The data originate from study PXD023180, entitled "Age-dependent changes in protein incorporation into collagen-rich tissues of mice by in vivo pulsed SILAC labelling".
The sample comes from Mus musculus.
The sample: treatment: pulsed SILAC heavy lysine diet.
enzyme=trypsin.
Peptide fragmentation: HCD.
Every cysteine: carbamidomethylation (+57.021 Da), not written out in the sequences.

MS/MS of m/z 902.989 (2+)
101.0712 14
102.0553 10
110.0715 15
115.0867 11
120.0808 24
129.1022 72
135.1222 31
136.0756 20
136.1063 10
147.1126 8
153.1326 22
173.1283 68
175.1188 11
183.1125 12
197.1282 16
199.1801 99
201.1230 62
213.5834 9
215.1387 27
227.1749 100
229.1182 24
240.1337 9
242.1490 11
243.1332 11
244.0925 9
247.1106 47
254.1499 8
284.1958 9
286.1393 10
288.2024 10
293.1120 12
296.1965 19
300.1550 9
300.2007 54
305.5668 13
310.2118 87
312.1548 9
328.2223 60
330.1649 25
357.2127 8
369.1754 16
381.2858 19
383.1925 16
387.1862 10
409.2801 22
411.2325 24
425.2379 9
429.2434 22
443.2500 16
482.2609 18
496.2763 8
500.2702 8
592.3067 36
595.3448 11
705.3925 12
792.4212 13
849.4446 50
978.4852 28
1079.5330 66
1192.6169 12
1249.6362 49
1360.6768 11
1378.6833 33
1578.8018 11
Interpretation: ILTVEGLTEGSLYEFK[Label:13C(6)]
ID confidence: very high, 99%
Modified residues: a heavy SILAC label on K16 | Chemical formula: C77[13C]6H131N17O27 | Monoisotopic mass: 1803.9602 Da | Share of listed intensity explained: 76% | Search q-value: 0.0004
What each peak is: 102.0553 (imm(E)) | 120.0808 (imm(F)) | 135.1222 (y1-H2O) | 136.0756 (imm(Y)) | 136.1063 (y1-NH3) | 153.1326 (y1) | 173.1283 (internal TV-CO) | 183.1125 (internal TV-H2O) | 197.1282 (internal LT-H2O) | 199.1801 (a2) | 201.1230 (internal TV) | 215.1387 (internal LT) | 227.1749 (b2) | 229.1182 (internal VE) | 286.1393 (internal VEG) | 293.1120 (internal YE) | 300.1550 (internal EGL) | 300.2007 (y2) | 310.2118 (b3-H2O) | 312.1548 (internal TVE-H2O) | 328.2223 (b3) | 330.1649 (internal TVE) | 387.1862 (internal TVEG) | 409.2801 (b4-H2O) | 411.2325 (y3-H2O) | 429.2434 (y3) | 443.2500 (internal LTVE) | 592.3067 (y4) | 595.3448 (b6-H2O) | 705.3925 (y5) | 792.4212 (y6) | 849.4446 (y7) | 978.4852 (y8) | 1079.5330 (y9) | 1192.6169 (y10) | 1249.6362 (y11) | 1360.6768 (y12-H2O) | 1378.6833 (y12) | 1578.8018 (y14)